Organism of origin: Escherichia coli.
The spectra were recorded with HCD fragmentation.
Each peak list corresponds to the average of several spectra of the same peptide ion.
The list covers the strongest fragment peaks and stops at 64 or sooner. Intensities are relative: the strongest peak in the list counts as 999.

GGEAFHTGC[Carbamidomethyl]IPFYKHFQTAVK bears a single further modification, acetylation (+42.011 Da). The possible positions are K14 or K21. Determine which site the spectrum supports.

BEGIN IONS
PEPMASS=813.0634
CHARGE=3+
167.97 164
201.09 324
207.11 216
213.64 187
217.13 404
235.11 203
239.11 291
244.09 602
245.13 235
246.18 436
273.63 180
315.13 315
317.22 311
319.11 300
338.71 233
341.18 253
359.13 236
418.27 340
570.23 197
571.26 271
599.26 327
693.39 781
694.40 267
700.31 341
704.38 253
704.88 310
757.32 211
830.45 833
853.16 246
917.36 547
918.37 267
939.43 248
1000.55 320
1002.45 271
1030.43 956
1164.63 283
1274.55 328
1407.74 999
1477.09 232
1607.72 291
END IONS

It sits on K14: GGEAFHTGC[Carbamidomethyl]IPFYK[Acetyl]HFQTAVK. The ions y2 at 246.18, y6 at 693.39 and y7 at 830.45 fit K14 and not K21.

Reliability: 99%
Fragment annotation:
- 246.18: y2
- 317.22: y3
- 418.27: y4
- 693.39: y6
- 830.45: y7
- 1000.55: y8
- 1407.74: y11
- 704.38: y11++
- 244.09: b3
- 315.13: b4
- 599.26: b6
- 700.31: b7
- 757.32: b8
- 917.36: b9
- 1030.43: b10
- 1274.55: b12
- 1607.72: b14
- 571.26: a6
- 1002.45: a10
- 201.09: internal-EA
- 217.13: internal-PF-CO
- 239.11: internal-HT
- 245.13: internal-PF
- 319.11: internal-TGC[Carbamidomethyl]
- 694.40: y6 13C
- 704.88: y11++ 13C
- 918.37: b9 13C